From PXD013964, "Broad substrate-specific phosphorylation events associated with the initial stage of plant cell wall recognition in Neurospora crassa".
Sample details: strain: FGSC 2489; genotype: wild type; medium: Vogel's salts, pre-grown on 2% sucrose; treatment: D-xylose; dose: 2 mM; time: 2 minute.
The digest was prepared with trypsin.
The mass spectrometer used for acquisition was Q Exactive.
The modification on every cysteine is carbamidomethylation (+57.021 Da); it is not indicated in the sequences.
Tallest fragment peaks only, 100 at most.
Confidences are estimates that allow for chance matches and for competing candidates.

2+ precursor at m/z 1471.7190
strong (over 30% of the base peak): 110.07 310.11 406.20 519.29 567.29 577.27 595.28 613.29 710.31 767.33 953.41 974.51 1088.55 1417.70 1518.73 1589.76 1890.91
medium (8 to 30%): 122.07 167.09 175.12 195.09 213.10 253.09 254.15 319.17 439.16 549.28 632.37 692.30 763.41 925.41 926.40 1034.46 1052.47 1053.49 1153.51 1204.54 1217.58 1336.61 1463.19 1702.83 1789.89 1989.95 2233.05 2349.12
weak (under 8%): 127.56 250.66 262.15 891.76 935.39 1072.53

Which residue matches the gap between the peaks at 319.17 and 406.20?
The separation is 87.03, consistent with serine (S) at residue mass 87.03.

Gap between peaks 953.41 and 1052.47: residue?
Peak-to-peak difference 99.06; matches valine (V), residue mass 99.07.

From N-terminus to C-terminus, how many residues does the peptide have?
28 residues in total.

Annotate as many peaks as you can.
y1 +R at 175.12, y2 +S at 262.15, y3 +G at 319.17, y4 +S at 406.20, y5 +L at 519.29, y6 +L at 632.37, y7 +M at 763.41, y9 +PN at 974.51, y10 +N at 1088.55, y11 +E at 1217.58, y13 +SL at 1417.70, y14 +T at 1518.73, y17 +SLA at 1789.89, b6 at 595.28, b7 +N[+0.9840] at 710.31, b8 +G at 767.33, b9 +W at 953.41, b10 +V at 1052.47, b11 +T at 1153.51, b3-H2O at 254.15, b6-H2O at 577.27, b7-H2O at 692.30, b9-H2O at 935.39, b10-H2O at 1034.46, b13-NH3 at 1336.61, a6 at 567.29, a9 at 925.41, p-NH3++ at 1463.19, internal GH-CO at 167.09, internal GH at 195.09, internal HN[+0.9840] at 253.09, internal GHN[+0.9840] at 310.11, internal EGHN[+0.9840] at 439.16, immonium H at 110.07

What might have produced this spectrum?
GTLEGHN[+0.9840]GWVTSLATSLENPNMLLSGSR
Confidence: very high

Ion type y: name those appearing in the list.
y1, y2, y3, y4, y5, y6, y7, y9, y10, y11, y13, y14 and y17.

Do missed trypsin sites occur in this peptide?
It has none.

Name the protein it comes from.
Small ribosomal subunit protein RACK1 (cpc-2, Q01369), residues 9 to 36.

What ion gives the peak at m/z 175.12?
m/z 175.12 is labelled y1, which refers to the last residue (R), charge 1+.